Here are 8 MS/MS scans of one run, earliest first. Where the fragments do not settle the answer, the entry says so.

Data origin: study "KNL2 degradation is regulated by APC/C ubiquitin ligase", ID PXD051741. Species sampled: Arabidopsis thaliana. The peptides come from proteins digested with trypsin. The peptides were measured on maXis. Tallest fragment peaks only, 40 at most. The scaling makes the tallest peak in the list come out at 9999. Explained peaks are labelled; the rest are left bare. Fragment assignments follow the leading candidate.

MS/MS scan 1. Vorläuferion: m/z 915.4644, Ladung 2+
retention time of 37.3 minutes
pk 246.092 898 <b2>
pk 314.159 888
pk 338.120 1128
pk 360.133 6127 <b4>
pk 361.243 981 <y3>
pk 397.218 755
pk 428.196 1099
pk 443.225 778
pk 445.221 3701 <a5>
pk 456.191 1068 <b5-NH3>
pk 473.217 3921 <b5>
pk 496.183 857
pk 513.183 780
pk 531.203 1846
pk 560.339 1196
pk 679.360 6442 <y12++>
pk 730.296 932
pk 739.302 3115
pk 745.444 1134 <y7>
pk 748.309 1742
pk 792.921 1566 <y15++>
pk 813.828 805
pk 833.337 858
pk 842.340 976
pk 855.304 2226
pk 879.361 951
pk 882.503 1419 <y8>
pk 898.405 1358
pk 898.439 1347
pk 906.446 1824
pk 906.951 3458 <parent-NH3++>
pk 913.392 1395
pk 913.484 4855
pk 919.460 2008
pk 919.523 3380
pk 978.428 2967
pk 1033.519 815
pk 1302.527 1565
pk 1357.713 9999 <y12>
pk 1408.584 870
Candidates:
1) NMGGIPTNYHGEVVTIK (prob. 0.90)
Order not fixed by the main ion series: N1-M2, P6-Y9, G11-V14, T15-K17

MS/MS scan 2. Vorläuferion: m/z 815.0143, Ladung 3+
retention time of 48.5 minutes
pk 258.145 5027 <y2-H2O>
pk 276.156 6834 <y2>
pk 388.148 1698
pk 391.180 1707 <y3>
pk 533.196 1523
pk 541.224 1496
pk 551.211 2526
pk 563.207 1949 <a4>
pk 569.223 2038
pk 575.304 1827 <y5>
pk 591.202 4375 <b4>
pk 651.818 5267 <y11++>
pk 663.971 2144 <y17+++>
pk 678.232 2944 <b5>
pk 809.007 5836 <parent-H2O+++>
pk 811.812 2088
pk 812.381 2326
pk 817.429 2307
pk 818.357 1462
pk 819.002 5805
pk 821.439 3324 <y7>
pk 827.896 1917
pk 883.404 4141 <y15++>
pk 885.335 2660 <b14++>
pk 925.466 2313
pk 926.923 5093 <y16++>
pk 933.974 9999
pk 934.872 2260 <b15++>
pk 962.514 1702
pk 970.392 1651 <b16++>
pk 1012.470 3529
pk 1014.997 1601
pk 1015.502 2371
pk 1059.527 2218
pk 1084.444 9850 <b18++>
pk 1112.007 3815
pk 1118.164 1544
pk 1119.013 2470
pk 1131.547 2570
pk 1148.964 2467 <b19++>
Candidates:
1) C[+39.9949]FYHSGQYDSQEHFVALDEK (prob. 0.70)

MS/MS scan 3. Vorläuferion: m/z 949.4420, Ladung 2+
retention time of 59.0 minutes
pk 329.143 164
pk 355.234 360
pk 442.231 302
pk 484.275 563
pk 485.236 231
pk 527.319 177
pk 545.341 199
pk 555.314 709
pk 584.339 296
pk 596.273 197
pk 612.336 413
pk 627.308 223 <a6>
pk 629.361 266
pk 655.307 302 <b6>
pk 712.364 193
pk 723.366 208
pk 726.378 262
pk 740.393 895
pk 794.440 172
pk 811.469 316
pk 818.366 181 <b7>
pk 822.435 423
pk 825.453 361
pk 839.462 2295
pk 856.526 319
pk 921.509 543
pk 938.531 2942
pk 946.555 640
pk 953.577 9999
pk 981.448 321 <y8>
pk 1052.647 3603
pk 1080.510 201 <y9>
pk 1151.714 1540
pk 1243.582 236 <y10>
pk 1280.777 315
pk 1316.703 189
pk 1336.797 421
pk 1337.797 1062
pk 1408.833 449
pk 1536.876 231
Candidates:
1) [+26.0157]-SAENNLYVVEGMQFDR (prob. 0.40)

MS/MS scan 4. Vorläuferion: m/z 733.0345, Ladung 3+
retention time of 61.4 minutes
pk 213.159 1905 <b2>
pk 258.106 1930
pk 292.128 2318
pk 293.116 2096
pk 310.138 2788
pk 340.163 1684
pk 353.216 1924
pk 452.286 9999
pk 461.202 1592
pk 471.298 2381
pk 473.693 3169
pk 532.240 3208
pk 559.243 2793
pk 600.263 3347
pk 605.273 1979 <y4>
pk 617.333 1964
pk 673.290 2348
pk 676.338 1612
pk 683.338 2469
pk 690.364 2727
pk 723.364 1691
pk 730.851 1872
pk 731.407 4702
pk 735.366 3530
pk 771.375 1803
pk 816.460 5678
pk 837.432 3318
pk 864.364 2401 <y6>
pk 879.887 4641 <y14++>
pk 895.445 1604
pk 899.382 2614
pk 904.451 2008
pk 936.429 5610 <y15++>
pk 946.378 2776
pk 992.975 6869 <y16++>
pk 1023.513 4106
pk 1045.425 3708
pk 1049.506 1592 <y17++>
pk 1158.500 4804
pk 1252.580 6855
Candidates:
1) VLLLNN[+0.9840]QHLGMVMQWEDR (prob. 0.40)
2) VLLLN[+0.9840]NQHLGMVMQWEDR (prob. 0.30)
3) VLLLNNQ[+0.9840]HLGMVMQWEDR (prob. 0.05)
Same sequence; the site is what is uncertain.

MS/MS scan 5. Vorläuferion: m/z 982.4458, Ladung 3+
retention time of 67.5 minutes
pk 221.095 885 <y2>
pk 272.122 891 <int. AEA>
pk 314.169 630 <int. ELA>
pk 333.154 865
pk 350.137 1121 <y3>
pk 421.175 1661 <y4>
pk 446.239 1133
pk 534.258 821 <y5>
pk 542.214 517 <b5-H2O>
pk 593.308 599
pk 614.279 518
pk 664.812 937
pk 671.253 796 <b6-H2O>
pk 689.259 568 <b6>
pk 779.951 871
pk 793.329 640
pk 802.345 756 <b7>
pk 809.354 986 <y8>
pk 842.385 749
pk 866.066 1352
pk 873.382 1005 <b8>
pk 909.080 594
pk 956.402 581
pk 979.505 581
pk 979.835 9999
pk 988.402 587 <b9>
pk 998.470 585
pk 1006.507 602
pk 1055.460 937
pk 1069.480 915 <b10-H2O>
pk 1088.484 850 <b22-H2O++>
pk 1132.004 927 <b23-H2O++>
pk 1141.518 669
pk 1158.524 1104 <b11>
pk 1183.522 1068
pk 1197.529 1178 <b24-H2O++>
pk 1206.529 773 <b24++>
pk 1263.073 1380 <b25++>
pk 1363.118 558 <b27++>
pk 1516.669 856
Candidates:
1) EVEDSELADVAAVSAGNNHEVGSMIAEAM (prob. 0.90)
Order not fixed by the main ion series: E1-E6, V10-A11, A12-V21, G22-M24, A28-M29

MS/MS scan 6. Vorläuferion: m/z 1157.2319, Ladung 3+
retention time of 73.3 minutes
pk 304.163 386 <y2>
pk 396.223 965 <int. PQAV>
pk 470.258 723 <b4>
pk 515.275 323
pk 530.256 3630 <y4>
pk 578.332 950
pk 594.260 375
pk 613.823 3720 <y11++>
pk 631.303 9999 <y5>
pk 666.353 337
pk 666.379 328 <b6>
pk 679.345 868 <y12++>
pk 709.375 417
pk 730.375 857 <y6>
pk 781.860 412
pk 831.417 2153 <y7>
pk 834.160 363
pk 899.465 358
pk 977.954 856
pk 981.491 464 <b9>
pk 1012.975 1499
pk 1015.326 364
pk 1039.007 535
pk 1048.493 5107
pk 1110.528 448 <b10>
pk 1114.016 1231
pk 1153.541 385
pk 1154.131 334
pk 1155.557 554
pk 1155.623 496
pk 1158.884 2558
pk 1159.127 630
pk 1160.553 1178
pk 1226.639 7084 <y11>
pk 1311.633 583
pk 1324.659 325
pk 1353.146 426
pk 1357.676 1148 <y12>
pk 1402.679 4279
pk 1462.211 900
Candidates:
1) LINEPVEGEENVM[+15.9949]EQLEAAMPQAVTVTPEER via the M+1 peak (prob. 0.65)
2) LINEPVEGEENVMEQLEAAM[+15.9949]PQAVTVTPEER via the M+1 peak (prob. 0.20)
Same sequence; the site is what is uncertain.

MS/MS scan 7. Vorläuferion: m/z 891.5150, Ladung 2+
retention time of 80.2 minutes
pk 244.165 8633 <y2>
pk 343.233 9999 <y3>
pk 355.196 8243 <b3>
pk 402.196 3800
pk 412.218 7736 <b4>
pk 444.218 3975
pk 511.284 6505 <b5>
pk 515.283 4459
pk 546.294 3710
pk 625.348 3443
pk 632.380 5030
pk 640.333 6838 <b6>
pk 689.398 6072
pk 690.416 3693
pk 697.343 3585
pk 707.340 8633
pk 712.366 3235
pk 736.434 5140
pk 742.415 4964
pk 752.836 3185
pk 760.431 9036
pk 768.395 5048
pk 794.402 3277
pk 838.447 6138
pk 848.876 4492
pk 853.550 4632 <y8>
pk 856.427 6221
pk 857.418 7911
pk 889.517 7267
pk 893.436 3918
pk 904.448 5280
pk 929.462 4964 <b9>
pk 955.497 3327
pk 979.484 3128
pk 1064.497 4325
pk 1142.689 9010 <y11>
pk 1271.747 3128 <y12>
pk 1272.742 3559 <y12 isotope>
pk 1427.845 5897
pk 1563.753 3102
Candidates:
1) [+42.0106]-AQLGVEAFANALLVVPK (prob. 0.40)

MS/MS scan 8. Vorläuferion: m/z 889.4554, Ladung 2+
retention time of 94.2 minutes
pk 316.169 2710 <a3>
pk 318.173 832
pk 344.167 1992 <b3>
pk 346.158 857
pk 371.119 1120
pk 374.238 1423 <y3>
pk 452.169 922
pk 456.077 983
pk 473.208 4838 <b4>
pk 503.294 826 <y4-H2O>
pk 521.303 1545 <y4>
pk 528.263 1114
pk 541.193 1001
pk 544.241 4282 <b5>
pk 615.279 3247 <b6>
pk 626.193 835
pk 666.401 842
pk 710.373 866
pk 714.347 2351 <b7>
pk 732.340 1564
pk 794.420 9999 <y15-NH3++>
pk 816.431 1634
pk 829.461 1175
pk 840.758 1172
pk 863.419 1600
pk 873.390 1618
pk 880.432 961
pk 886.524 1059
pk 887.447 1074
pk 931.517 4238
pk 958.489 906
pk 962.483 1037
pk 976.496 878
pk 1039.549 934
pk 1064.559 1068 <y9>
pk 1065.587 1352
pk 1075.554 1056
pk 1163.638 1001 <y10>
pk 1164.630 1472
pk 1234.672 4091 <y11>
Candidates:
1) [+42.0106]-MGLEAAVEATLEFLNK (prob. 0.40)